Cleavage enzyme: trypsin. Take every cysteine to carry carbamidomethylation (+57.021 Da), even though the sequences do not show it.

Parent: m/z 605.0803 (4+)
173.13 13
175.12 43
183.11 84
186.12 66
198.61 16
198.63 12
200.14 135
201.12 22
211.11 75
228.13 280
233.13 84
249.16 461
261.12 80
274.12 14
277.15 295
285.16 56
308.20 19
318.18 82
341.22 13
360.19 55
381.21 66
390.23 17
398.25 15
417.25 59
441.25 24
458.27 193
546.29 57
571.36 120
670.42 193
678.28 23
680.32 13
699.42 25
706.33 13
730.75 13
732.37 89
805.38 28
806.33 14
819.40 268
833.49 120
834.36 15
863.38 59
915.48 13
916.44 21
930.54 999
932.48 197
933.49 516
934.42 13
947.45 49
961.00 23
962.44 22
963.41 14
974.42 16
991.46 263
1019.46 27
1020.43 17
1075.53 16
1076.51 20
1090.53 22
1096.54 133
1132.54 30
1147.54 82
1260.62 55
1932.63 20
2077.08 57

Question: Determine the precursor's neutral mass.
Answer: 2416.292 Da, from (m/z − 1.00728) × 4.

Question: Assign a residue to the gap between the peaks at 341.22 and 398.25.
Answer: That is a gap of 57.03, so it matches glycine (G) (residue mass 57.02).

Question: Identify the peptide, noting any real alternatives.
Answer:
1. INLGVGAYRDDQGKPYVLPSVR	0.99

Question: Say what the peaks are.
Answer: [(930.54, "y8"), (228.13, "b2"), (932.48, "y16(2+)"), (458.27, "y4"), (670.42, "y6"), (200.14, "a2"), (571.36, "y5"), (833.49, "y7"), (233.13, "internal-PY-28"), (261.12, "internal-PY"), (211.11, "b2-17"), (381.21, "b4-17"), (186.12, "internal-GK"), (417.25, "y7(2+)"), (2077.08, "y19"), (285.16, "internal-NLG"), (360.19, "internal-PYV"), (175.12, "y1"), (441.25, "y4-17"), (961.00, "y17(2+)"), (398.25, "b4"), (915.48, "b17-17(2+)"), (341.22, "b3")]
Probable second peptide in the scan: IYLSWEVNGK, charge 2, m/z 604.82; its peaks: b2 277.15, y3 318.18, y5 546.29, y6 732.37, y7 819.40